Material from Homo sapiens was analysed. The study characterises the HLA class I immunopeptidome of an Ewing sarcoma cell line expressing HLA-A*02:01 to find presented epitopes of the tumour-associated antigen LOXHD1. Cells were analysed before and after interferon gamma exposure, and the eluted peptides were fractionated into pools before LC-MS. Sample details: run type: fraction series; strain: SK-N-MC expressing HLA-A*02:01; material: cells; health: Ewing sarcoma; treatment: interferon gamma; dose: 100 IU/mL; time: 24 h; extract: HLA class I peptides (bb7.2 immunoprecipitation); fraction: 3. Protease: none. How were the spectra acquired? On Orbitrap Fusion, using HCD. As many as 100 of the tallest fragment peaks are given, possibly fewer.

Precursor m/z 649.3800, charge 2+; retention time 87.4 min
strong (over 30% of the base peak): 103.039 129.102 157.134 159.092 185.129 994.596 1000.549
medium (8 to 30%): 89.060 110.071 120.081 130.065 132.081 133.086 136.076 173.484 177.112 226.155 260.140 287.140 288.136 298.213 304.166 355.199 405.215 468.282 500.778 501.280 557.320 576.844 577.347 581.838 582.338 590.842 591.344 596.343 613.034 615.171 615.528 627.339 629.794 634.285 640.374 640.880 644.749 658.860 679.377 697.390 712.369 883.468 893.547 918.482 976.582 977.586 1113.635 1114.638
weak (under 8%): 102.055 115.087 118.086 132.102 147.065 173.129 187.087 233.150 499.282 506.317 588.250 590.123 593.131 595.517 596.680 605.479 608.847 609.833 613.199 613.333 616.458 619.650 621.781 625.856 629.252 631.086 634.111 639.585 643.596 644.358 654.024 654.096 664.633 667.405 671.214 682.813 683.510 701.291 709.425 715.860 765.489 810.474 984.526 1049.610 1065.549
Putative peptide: AILPKELQTWV (99%)
Modified residues: none
Calculated mass: 1296.7442 Da
Error: +1.0 ppm
Bond coverage: 6 of 10
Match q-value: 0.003
Protein match: Zinc finger protein 24 (ZNF24, P17028)
Position in protein: 102-112
Order not fixed by the main ion series: A1-I2, P4-L7
Annotated peaks: 118.09 = y1 +V, 304.17 = y2 +W, 405.22 = y3 +T, 1000.55 = y8, 500.78 = y8(2+), 1113.64 = y9 +L, 557.32 = y9(2+), 185.13 = b2 +AI, 298.21 = b3 +L, 765.49 = b7, 893.55 = b8 +Q, 994.60 = b9 +T, 590.84 = b10(2+) +W, 976.58 = b9-H2O, 581.84 = b10-H2O(2+), 157.13 = a2, 640.37 = prec-H2O(2+), 355.20 = internal PKE, 468.28 = internal LPKE, 596.34 = internal PKELQ, 697.39 = internal PKELQT, 102.06 = imm E, 159.09 = imm W, 501.28 = y8(2+)+i, 582.34 = b10-H2O(2+)+i, 591.34 = b10(2+)+i, 977.59 = b9-H2O+i, 1114.64 = y9+i